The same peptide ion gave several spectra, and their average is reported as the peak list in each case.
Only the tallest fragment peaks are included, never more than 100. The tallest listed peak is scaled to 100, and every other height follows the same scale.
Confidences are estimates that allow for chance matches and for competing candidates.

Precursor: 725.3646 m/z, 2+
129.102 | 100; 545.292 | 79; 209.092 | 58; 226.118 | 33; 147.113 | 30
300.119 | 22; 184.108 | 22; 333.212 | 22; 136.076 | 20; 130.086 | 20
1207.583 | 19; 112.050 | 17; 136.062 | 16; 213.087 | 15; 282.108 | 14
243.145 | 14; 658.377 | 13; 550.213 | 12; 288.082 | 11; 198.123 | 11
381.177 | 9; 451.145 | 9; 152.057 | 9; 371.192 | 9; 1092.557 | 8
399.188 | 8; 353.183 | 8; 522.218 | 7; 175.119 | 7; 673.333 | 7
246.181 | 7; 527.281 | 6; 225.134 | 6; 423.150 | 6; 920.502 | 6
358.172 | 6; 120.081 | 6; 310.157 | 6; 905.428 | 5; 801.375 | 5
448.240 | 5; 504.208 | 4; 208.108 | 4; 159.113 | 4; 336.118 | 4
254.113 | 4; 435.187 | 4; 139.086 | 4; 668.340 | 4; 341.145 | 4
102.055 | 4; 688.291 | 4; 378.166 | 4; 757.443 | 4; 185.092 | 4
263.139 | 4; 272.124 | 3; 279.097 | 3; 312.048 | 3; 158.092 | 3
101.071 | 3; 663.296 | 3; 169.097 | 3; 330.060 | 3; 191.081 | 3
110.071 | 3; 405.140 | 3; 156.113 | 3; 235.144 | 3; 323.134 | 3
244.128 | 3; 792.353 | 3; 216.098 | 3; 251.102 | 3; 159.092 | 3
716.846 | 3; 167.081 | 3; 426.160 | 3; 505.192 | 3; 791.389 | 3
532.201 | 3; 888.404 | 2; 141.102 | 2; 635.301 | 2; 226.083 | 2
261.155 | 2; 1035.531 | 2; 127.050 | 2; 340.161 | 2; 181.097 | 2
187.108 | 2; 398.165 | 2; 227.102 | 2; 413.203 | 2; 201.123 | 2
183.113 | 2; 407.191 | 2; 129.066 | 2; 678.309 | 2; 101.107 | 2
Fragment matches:
imm K 101.11
y1-H2O 129.10
y1-NH3 130.09
imm Y 136.08
y1 147.11
b2-H2O 225.13
b2-NH3 226.12
b2 243.15
y2 246.18
PDS-H2O internal 282.11
N(deam)GD internal 288.08
PDS internal 300.12
y3 333.21
GDY internal 336.12
b3-H2O 340.16
b3-NH3 341.15
b3 358.17
DYV internal 378.17
b4-NH3 398.17
PDSV internal 399.19
IPDS internal 413.20
GDYV internal 435.19
y4 448.24
N(deam)GDY internal 451.15
y5-H2O 527.28
y5 545.29
y6 658.38
y12^2+ 668.34
prec-NH3^2+ 716.85
y7 757.44
b7 792.35
b8-NH3 888.40
b8 905.43
y8 920.50
y9 1035.53
y10 1092.56
y11 1207.58
Top candidate: NKN(deam)GDYVIPDSVK
Conf.: 0.99
Modified residues: deamidation on N3 | Formula: C63H100N16O23 | Bond coverage: 12 of 12 | Residues whose order the peaks leave open: none

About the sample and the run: Species of origin: Escherichia coli. Precursor fragmentation: HCD.